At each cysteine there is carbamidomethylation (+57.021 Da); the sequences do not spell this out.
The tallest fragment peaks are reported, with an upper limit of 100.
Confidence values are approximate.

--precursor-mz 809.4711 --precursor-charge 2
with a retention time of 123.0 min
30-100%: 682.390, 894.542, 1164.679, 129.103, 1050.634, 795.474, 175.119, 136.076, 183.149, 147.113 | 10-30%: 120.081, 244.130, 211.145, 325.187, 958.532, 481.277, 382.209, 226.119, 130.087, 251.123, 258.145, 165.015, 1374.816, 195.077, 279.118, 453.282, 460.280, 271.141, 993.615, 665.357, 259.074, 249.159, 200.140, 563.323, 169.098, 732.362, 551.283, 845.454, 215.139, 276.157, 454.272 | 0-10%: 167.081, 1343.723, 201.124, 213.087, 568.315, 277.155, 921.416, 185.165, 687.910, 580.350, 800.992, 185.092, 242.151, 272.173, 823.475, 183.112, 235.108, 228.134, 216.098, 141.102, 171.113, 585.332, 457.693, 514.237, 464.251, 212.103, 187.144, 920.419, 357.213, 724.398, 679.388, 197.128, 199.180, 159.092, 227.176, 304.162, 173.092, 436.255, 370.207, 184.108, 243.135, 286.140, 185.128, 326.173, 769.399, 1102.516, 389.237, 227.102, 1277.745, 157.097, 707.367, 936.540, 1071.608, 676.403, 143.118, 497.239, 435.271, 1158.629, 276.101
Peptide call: KDPLNGVVLPPALER [high, 99%]
Molecular formula: C73H124N20O21; Calculated monoisotopic mass: 1616.9250 Da; Precursor error: +1.6 ppm; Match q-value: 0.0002; Observed mass: 1616.928 Da; Residues the ladder does not order: K1-D2, P11-L13
Fragment assignments: 682.390 (y6); 894.542 (y8); 1164.679 (y11); 1050.634 (y10); 795.474 (y7); 175.119 (y1); 244.130 (b2); 325.187 (internal PLN); 481.277 (internal PLNGV); 382.209 (internal PLNG); 226.119 (b2-H2O); 1374.816 (y13); 271.141 (internal NGV); 993.615 (y9); 665.357 (y6-NH3); 551.283 (b5-NH3); 454.272 (b4); 568.315 (b5); 687.910 (y13^2+); 580.350 (internal PLNGVV); 823.475 (b8); 585.332 (y5); 724.398 (b7); 679.388 (y13-NH3^2+); 304.162 (y2); 436.255 (b4-H2O); 370.207 (internal NGVV); 326.173 (internal DPL); 389.237 (y7-H2O^2+); 227.102 (b2-NH3); 1277.745 (y12); 707.367 (b7-NH3); 936.540 (b9)
Likely co-fragmented peptide: LYANSILLSGNEIGR (2+, m/z 810.44): 277.155 (b2); 732.362 (y7); 845.454 (y8); 958.532 (y9); 1343.723 (y13)

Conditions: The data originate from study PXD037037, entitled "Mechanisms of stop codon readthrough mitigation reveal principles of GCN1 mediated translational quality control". Organisms in this study: Caenorhabditis elegans and Homo sapiens. Enzyme used for proteolysis: trypsin. Instrument and fragmentation method: Q Exactive HF, HCD.